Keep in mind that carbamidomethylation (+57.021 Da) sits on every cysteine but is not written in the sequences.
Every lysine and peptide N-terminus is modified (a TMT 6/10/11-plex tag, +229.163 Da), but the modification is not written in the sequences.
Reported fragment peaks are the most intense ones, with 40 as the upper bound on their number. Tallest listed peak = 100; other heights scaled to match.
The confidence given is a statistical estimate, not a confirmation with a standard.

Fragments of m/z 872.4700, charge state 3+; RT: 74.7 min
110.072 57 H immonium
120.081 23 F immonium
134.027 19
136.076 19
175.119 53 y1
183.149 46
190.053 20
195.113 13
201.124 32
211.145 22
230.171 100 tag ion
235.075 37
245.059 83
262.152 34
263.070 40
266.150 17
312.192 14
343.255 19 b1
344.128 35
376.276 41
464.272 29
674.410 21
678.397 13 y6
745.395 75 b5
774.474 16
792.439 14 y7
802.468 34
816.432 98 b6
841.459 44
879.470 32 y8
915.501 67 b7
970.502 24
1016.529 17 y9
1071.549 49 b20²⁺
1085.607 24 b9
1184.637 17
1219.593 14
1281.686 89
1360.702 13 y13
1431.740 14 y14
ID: ITEGDAVIGVASSGLHSNGFSLVR
Assignment confidence: fairly high, 90%
PTMs: only the fixed ones
Formula: C111[13C]4H188N31[15N]O37
Precursor error: -1.4 ppm
Cleavages seen: 13 of 23
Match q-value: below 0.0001
Neutral mass: 2614.388 Da
Order taken from the database: T2-D5, I8-G9, S12-L15, G19-F20, S21-V23

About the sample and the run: Material from Mus musculus was analysed. The protease here was trypsin. Instrument for these spectra: Q Exactive HF.